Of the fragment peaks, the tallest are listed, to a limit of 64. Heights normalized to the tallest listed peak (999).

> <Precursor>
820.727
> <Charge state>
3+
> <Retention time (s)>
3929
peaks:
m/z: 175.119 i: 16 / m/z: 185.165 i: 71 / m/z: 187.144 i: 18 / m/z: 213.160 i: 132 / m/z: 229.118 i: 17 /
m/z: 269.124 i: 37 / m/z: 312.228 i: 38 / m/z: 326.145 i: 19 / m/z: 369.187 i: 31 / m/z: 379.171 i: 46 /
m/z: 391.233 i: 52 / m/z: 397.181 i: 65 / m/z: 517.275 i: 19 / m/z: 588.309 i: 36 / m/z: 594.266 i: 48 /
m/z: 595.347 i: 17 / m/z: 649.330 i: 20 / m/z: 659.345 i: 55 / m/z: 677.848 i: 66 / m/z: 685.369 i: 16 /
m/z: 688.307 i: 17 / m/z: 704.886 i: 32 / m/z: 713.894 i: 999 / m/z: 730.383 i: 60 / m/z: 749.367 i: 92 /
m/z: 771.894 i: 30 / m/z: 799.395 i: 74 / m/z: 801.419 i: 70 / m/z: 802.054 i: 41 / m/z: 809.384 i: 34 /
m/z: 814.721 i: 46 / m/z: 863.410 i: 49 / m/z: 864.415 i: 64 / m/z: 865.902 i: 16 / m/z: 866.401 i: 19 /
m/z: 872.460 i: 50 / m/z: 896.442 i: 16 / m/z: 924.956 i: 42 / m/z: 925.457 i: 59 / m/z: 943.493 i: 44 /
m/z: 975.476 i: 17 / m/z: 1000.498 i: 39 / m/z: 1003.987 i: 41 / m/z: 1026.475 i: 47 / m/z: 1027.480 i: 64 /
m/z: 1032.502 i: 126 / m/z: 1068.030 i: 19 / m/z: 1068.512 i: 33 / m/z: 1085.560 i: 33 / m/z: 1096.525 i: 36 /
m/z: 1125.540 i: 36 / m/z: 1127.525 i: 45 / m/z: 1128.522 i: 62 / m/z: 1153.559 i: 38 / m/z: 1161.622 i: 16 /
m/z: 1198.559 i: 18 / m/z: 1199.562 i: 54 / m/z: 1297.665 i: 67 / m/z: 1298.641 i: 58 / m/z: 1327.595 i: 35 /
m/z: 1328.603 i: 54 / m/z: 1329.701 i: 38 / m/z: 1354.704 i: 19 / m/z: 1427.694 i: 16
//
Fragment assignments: 175.119: y1 +R, 517.275: y5, 588.309: y6 +A, 659.345: y7 +A, 730.383: y8 +A, 801.419: y9 +A, 872.460: y10 +A, 943.493: y11 +A, 1085.560: y13 +AA, 1297.665: y15 +PD, 649.330: y15²⁺, 896.442: y19²⁺, 924.956: y20²⁺ +G, 975.476: y21²⁺ +T, 1003.987: y22²⁺ +G, 1032.502: y23²⁺ +G, 1068.030: y24²⁺ +A, 1096.525: y25²⁺ +G, 1153.559: y27²⁺ +GG, 269.124: b4, 326.145: b5 +G, 397.181: b6 +A, 1026.475: b13, 688.307: b16²⁺ +HPD, 865.902: b21²⁺, 1000.498: y23-CH4SO²⁺, 379.171: b6-H2O, 594.266: b9-H2O, 369.187: a6, 799.395: precursor-CH4SO³⁺, 814.721: precursor-H2O³⁺, 866.401: b21²⁺ iso1, 925.457: y20²⁺ iso1
Best match: GPGGGAGGTGPLM(ox)HPDAAAAAAAAAAAER
Certainty: confident, 99%
Modified residues: oxidation on M13
Chemical formula: C101H162N34O36S
Calculated mass: 2459.1612 Da
Explained intensity: 37%
Bond coverage: 19 of 28
From protein: POU domain, class 3, transcription factor 1 (POU3F1, Q03052)
Position in protein: 11-39
Precursor neutral mass: 2459.159 Da
Residues whose order the peaks leave open: G1-P2, P11-M13, P15-D16, A25-E28

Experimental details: Sample organism: Homo sapiens. The digest was prepared with trypsin. The experiment used HCD for fragmentation.